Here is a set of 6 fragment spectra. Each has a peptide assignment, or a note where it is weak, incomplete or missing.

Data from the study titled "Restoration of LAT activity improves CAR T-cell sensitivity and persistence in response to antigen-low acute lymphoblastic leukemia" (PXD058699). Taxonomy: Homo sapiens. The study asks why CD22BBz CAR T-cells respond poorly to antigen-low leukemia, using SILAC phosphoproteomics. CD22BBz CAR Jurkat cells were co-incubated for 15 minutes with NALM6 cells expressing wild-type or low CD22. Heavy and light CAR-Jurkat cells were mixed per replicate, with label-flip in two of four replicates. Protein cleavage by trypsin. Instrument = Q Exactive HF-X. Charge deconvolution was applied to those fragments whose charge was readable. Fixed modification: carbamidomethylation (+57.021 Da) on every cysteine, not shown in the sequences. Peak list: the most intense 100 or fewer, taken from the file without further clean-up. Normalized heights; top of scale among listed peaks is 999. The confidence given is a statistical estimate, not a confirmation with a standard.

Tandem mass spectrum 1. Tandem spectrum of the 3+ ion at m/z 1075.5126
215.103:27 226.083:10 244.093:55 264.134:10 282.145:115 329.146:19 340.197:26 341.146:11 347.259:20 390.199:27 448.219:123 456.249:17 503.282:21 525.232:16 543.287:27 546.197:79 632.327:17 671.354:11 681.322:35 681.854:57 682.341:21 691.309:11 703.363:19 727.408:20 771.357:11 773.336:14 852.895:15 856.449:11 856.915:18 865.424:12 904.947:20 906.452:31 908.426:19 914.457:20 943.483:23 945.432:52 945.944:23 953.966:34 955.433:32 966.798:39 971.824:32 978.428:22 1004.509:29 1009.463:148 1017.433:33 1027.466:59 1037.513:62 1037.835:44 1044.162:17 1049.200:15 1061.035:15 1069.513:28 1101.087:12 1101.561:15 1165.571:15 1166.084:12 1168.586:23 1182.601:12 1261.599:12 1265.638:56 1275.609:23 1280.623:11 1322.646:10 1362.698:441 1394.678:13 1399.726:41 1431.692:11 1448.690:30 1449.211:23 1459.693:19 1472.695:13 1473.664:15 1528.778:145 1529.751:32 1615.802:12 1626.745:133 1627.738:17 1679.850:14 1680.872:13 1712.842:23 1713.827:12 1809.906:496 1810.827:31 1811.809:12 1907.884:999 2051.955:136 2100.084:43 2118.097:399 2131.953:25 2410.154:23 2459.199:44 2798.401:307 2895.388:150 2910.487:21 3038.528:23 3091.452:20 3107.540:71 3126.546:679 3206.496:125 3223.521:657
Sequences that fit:
1. DVNPGGKEET(ph)PGQRPAVTETHQLAELNEK	good
Elemental formula: C132H215N40O52P | Calculated mass: 3223.5147 Da
Annotation: 215.103 [b2] | 329.146 [b3] | 390.199 [y3] | 503.282 [y4] | 632.327 [y5] | 703.363 [y6] | 773.336 [b14++] | 1009.463 [b10-H3PO4] | 1069.513 [parent-H2O+++] | 1165.571 [y10-NH3] | 1182.601 [y10] | 1261.599 [b23++] | 1394.678 [y12-H2O] | 1399.726 [y26-H3PO4++] | 1448.690 [y26++] | 1615.802 [b16-H3PO4] | 1679.850 [y15] | 2100.084 [y19-H2O] | 2118.097 [y19] | 2410.154 [y21-H2O] | 2459.199 [y22-H3PO4] | 2798.401 [y26-H3PO4] | 3091.452 [y28-H2O]

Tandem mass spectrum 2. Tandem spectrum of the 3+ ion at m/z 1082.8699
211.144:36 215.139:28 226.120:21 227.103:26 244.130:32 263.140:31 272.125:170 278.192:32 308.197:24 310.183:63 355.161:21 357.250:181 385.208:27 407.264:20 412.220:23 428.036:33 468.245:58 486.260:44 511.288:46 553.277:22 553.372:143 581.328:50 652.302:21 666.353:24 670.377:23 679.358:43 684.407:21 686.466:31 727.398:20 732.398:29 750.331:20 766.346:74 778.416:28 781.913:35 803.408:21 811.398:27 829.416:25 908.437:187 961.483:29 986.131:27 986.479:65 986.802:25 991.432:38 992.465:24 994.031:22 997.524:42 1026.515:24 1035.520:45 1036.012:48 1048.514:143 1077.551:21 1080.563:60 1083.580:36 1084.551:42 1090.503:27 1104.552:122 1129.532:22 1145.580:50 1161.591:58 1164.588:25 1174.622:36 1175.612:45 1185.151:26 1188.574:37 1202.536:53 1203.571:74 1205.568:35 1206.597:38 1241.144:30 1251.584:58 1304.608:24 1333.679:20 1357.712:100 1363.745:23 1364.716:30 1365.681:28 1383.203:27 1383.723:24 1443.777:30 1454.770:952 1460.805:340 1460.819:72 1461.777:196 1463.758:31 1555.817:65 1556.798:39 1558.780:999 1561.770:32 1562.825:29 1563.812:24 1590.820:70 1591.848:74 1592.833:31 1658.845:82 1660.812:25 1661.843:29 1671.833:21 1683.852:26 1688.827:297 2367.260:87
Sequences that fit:
1. DGVLTLANNVT(ph)PAKDVPPLSETEAT(ph)PVPIK	good
Elemental formula: C137H230N34O52P2 | Calculated mass: 3245.5874 Da
Annotation: 244.130 [a3] | 272.125 [b3] | 308.197 [internal-PPL] | 357.250 [y3] | 385.208 [b4] | 407.264 [internal-VPPL] | 412.220 [internal-PAKD] | 468.245 [b5-H2O] | 486.260 [b5] | 511.288 [internal-PAKDV] | 553.372 [y5] | 581.328 [b6-H2O] | 670.377 [b7] | 997.524 [b10] | 1026.515 [y19-NH3++] | 1035.520 [y9] | 1080.563 [b11-H3PO4] | 1251.584 [y11] | 1363.745 [y13-H3PO4] | 1460.805 [y14-H3PO4] | 1558.780 [y14] | 1688.827 [b16]

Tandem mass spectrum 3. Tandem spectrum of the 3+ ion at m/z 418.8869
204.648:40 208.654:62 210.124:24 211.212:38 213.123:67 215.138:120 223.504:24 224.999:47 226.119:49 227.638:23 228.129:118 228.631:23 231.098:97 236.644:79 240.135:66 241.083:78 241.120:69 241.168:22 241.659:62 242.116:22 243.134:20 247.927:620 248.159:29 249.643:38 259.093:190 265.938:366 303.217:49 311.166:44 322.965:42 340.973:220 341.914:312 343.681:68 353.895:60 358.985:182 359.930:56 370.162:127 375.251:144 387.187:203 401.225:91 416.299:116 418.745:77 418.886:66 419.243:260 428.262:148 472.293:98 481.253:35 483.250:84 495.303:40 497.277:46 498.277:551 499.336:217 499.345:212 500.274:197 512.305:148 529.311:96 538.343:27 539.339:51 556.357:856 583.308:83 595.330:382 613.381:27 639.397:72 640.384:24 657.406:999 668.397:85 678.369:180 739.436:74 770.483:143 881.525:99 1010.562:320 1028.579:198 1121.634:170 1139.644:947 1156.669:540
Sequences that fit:
1. KEEITGT(ph)LRK	firm
Elemental formula: C50H92N15O20P | Calculated mass: 1253.6381 Da
Annotation: 208.654 [y3++] | 240.135 [b2-H2O] | 241.120 [b2-NH3] | 303.217 [y2] | 370.162 [b3-NH3] | 387.187 [b3] | 416.299 [y3] | 418.886 [parent+++] | 483.250 [b4-NH3] | 499.336 [y4-H3PO4] | 500.274 [b4] | 556.357 [y5-H3PO4] | 583.308 [b5-H2O] | 657.406 [y6-H3PO4] | 770.483 [y7-H3PO4] | 1010.562 [b9-H3PO4] | 1028.579 [y9-H3PO4]

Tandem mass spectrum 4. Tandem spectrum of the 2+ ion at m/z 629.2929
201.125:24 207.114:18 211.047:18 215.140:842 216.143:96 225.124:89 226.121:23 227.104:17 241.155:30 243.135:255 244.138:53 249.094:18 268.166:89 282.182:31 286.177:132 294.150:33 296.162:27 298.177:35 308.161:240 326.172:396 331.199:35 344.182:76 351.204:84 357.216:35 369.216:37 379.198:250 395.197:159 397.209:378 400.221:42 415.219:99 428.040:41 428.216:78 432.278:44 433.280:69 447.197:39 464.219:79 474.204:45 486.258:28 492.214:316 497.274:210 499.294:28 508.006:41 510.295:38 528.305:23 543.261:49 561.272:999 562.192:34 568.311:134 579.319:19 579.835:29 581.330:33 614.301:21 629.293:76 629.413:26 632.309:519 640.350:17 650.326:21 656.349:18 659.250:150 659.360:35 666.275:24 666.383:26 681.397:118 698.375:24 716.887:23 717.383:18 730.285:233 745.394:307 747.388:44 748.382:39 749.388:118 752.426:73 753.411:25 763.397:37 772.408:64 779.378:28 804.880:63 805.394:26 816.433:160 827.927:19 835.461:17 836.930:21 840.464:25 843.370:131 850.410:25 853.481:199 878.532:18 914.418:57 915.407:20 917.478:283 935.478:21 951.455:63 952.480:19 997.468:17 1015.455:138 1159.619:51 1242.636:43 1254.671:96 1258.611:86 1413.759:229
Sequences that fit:
1. EITALAPS(ph)TM(ox)K	good
Elemental formula: C50H89N12O21PS | Calculated mass: 1256.5724 Da
Annotation: 215.140 [a2] | 216.143 [a2 M+1] | 225.124 [b2-H2O] | 243.135 [b2] | 244.138 [b2 M+1] | 268.166 [internal-ITA-H2O] | 282.182 [internal-LAP] | 286.177 [internal-ITA] | 294.150 [y2] | 326.172 [b3-H2O] | 331.199 [y3-CH4SO] | 344.182 [b3] | 357.216 [internal-TALA] | 395.197 [y3] | 397.209 [b4-H2O] | 415.219 [b4] | 464.219 [y4-H3PO4] | 510.295 [b5-H2O] | 528.305 [b5] | 561.272 [y5-H3PO4] | 562.192 [y4] | 581.330 [b6-H2O] | 629.293 [parent++] | 632.309 [y6-H3PO4] | 659.250 [y5] | 730.285 [y6] | 745.394 [y7-H3PO4] | 816.433 [y8-H3PO4] | 843.370 [y7] | 850.410 [y8-CH4SO] | 917.478 [y9-H3PO4] | 951.455 [y9-CH4SO] | 1015.455 [y9]

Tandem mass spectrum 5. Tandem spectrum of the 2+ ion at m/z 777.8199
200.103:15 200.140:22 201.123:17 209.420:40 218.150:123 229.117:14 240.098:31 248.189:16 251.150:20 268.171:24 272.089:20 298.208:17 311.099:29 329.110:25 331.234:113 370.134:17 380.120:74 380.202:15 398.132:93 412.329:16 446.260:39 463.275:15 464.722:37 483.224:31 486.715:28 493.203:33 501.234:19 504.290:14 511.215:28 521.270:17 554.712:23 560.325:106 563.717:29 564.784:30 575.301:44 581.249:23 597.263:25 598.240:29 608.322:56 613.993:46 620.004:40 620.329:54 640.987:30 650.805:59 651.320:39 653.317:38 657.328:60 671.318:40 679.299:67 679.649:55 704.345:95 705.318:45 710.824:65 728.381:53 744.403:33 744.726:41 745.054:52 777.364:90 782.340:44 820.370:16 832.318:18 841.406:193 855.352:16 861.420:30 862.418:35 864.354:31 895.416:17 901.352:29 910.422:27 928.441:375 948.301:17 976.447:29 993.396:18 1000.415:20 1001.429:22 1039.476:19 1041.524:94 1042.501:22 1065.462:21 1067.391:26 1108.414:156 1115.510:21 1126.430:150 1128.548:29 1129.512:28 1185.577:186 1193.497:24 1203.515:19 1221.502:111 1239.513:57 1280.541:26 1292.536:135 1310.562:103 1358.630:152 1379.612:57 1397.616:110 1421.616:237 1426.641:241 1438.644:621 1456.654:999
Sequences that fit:
1. S(ph)SDGSLSHEEDLAK	fair
2. SS(ph)DGSLSHEEDLAK	speculative
Annotation for the first candidate: 200.140 [y2-H2O] | 201.123 [y2-NH3] | 218.150 [y2] | 272.089 [b3-H3PO4] | 329.110 [b4-H3PO4] | 331.234 [y3] | 446.260 [y4] | 464.722 [y8++] | 521.270 [y9++] | 563.717 [b11-H3PO4++] | 564.784 [y10++] | 575.301 [y5] | 650.805 [y12++] | 704.345 [y6] | 841.406 [y7] | 910.422 [y8-H2O] | 928.441 [y8] | 1041.524 [y9] | 1126.430 [b11-H3PO4] | 1128.548 [y10] | 1185.577 [y11] | 1239.513 [b12-H3PO4] | 1310.562 [b13-H3PO4]

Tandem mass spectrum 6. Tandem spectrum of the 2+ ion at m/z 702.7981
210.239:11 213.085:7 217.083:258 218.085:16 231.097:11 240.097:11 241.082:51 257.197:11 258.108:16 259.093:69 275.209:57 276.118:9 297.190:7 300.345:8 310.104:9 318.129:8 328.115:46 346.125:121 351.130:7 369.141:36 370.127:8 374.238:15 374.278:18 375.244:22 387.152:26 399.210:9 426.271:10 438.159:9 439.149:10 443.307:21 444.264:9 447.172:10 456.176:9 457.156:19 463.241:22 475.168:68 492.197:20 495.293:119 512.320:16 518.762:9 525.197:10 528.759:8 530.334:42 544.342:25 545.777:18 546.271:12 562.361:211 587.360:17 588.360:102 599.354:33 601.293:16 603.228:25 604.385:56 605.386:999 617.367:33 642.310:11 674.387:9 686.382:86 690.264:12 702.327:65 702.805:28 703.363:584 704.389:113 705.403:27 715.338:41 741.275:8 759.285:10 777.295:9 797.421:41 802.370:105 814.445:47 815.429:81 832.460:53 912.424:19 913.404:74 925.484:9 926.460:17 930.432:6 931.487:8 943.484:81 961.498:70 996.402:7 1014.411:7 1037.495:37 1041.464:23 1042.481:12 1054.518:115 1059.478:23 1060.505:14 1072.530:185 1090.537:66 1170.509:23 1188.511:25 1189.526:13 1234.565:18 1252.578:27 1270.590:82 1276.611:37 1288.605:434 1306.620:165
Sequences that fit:
1. SEEEQSSSS(ph)VKK	tentative
2. SEEEQSSS(ph)SVKK	speculative
3. SEEEQSS(ph)SSVKK	speculative
Annotation for the first candidate: 217.083 [b2] | 218.085 [b2 M+1] | 257.197 [y2-H2O] | 275.209 [y2] | 318.129 [a3] | 328.115 [b3-H2O] | 346.125 [b3] | 369.141 [internal-EEQ-H2O] | 374.278 [y3] | 387.152 [internal-EEQ] | 443.307 [y4-H3PO4] | 447.172 [a4] | 457.156 [b4-H2O] | 475.168 [b4] | 530.334 [y5-H3PO4] | 545.777 [y10-H3PO4++] | 603.228 [b5] | 617.367 [y6-H3PO4] | 690.264 [b6] | 702.805 [parent++] | 715.338 [y6] | 759.285 [b7-H2O] | 777.295 [b7] | 802.370 [y7] | 832.460 [y8-H3PO4] | 912.424 [y8-H2O] | 913.404 [y8-NH3] | 930.432 [y8] | 961.498 [y9-H3PO4] | 1041.464 [y9-H2O] | 1059.478 [y9] | 1090.537 [y10-H3PO4] | 1170.509 [y10-H2O] | 1188.511 [y10]